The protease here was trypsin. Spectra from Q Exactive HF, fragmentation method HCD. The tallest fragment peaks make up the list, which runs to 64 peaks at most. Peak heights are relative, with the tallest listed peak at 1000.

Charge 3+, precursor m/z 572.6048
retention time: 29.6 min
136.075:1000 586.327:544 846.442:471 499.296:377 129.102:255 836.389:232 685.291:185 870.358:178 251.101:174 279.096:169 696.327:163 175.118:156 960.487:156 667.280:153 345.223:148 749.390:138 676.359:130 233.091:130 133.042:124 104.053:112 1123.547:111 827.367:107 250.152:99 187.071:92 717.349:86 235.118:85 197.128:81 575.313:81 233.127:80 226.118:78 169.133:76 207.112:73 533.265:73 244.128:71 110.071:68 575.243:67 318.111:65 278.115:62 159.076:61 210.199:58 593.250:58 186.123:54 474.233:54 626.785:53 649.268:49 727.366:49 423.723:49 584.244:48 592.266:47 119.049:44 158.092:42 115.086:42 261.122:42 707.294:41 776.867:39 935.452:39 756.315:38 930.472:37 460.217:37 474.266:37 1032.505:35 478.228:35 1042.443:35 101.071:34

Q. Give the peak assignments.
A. Y immonium (136.075); y5 (586.327); y7 (846.442); y4 (499.296); b7 (870.358); a2 (251.101); b2 (279.096); y1 (175.118); y8 (960.487); y6 (749.390); y9 (1123.547); y4^2 (250.152); internal DA (187.071); internal PY-CO (233.127); internal PQ (226.118); internal DK (244.128); b5-H2O (575.243); internal DA-CO (159.076); b5 (593.250); b11-NH3^2 (649.268); y7^2 (423.723); y1-NH3 (158.092); internal PY (261.122); y13^2 (776.867); b6 (756.315); internal ADKY (478.228); Q immonium (101.071)

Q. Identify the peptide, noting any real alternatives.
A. YDADKYNPYSPQVR (0.98)

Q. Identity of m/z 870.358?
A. The ion b7 gives the peak at m/z 870.358; it corresponds to the first 7 residues (YDADKYN), charge 1+.

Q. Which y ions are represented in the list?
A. y1, y4, y5, y6, y7, y8, y9 and y13.

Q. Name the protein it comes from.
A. beta-N-acetylhexosaminidase (LOC116300351, A0A6P8IF06, Actinia tenebrosa), residues 181 to 194.